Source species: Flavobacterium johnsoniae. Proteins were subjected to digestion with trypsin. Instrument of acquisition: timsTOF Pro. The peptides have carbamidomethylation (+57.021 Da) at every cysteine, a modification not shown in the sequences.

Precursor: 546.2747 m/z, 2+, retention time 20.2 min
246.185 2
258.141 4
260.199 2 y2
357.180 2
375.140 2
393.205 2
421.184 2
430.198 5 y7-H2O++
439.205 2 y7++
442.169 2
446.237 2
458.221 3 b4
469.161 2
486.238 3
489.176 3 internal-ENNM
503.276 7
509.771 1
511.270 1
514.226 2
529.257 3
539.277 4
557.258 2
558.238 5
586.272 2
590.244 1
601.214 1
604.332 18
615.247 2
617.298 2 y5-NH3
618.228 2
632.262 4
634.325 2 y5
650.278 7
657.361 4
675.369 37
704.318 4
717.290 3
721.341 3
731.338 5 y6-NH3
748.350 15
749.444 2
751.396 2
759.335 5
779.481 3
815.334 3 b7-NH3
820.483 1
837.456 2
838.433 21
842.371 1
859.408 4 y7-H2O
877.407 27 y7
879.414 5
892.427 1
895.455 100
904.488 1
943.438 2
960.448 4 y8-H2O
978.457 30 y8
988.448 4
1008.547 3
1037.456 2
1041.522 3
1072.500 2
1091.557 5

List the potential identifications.
ITENNMELK [fairly confident]

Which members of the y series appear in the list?
y2, y5, y7 and y8.

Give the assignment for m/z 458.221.
m/z 458.221, ion b4, the first 4 residues (ITEN), charge 1+.

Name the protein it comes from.
Succinylglutamate desuccinylase (BKM63_04800, A0A1J7CPL9), residues 157 to 165 (not unique: other genes encoding it, 1).

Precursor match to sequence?
The error is +1.8 ppm, given a calculated m/z of 546.2737.